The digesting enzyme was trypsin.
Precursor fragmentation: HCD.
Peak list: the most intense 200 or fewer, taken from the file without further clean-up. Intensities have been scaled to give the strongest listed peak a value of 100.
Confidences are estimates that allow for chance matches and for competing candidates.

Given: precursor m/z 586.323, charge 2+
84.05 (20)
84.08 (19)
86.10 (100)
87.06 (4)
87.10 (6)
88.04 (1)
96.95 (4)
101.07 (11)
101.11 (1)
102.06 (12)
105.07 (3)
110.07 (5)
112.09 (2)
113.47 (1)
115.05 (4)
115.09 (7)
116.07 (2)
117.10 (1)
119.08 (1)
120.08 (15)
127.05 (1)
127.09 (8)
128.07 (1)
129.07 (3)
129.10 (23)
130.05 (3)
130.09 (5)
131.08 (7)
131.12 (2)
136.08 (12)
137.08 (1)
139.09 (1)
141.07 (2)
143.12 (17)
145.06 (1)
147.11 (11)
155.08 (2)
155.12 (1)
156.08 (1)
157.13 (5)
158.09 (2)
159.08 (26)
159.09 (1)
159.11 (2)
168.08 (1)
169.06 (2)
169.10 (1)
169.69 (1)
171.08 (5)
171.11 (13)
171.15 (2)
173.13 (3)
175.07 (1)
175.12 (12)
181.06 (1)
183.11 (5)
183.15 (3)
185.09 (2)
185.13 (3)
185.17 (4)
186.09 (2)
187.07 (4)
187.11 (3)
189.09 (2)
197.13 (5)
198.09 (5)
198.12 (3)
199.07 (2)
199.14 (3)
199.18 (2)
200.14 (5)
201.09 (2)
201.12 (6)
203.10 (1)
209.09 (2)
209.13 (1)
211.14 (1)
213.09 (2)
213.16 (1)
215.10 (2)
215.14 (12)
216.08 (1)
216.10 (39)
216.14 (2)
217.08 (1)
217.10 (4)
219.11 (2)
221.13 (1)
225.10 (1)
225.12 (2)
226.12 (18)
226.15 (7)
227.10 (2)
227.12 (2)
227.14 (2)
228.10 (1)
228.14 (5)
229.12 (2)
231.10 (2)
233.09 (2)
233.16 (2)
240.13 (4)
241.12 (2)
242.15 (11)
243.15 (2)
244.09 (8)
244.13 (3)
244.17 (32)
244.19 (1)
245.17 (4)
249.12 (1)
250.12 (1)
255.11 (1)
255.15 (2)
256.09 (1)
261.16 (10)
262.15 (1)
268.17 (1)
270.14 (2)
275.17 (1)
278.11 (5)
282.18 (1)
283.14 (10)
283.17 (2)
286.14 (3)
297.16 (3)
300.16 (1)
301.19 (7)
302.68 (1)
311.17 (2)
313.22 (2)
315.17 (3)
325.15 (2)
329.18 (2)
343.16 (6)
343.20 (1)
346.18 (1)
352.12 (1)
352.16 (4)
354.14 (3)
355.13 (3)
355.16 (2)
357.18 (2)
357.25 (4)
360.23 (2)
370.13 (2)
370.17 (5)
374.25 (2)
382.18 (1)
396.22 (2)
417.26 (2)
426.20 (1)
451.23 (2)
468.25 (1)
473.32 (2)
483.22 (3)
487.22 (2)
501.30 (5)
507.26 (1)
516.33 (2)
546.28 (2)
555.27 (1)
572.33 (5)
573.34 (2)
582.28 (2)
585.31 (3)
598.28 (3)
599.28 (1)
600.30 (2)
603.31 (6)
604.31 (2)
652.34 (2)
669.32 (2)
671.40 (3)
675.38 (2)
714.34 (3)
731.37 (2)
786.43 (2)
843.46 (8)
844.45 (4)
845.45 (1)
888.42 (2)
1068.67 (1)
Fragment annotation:
86.10 → imm. L/I
216.10 → b3
244.17 → y2
159.08 → b2
129.10 → y1-H2O
84.08 → imm. K-NH3
147.11 → y1
843.46 → y9
226.15 → y2-H2O
301.19 → a4
131.08 → a2
343.16 → GLGD internal
87.10 → imm. L/I 13C
130.09 → y1-NH3
228.14 → GGL internal
198.09 → b3-H2O
501.30 → y5
357.25 → y3
217.10 → b3 13C
245.17 → y2 13C
286.14 → LGD internal
671.40 → y7
315.17 → VAGS internal
483.22 → b6-H2O
227.14 → y2-NH3
786.43 → y8
329.18 → b4
600.30 → b7
141.07 → b2-H2O
311.17 → b4-H2O
101.11 → imm. K
88.04 → imm. D
Sequence: TGGLGDVAGSLPK
Est. probability: 0.90
Competing matches: none
Modified residues: none
Chemical formula: C50H86N14O18
Monoisotopic mass: 1170.6245 Da
Matched intensity: 41%
Backbone bonds with an ion: 10 of 12
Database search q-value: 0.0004
Residues the ladder does not order: T1-G2, G9-S10